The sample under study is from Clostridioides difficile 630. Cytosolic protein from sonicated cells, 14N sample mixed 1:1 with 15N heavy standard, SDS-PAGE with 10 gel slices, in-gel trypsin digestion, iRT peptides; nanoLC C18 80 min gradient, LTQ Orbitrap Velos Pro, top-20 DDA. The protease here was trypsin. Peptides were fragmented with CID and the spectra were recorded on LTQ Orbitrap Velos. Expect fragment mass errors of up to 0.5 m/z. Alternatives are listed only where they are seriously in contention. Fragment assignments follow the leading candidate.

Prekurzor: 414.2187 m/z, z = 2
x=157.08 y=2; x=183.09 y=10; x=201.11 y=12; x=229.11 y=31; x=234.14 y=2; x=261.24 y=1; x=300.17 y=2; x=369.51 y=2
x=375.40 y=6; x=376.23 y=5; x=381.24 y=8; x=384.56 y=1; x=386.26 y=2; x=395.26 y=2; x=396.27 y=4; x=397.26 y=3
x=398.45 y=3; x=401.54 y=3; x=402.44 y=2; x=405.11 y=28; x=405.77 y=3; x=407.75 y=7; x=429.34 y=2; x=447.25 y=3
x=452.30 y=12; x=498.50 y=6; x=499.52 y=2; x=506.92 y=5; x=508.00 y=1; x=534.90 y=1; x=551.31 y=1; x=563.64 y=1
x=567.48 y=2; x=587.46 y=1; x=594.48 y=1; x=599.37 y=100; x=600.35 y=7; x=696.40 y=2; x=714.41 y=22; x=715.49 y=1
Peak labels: 234.14 = y(2)+; 381.24 = y(3)+; 452.30 = y(4)+; 599.37 = y(5)+; 300.17 = y(5)++; 714.41 = y(6)+; 229.11 = b(2)+; 376.23 = b(3)+; 447.25 = b(4)+; 201.11 = a(2)+; 405.11 = precursor-H2O++; 600.35 = y(5)+ iso1; 715.49 = y(6)+ iso1
Peptide call: LDFAFSK, 99%
Modifications: none; Monoisotopic mass: 826.4225 Da; Precursor error: +0.4 ppm; Explained intensity: 75%; Organism: Clostridioides difficile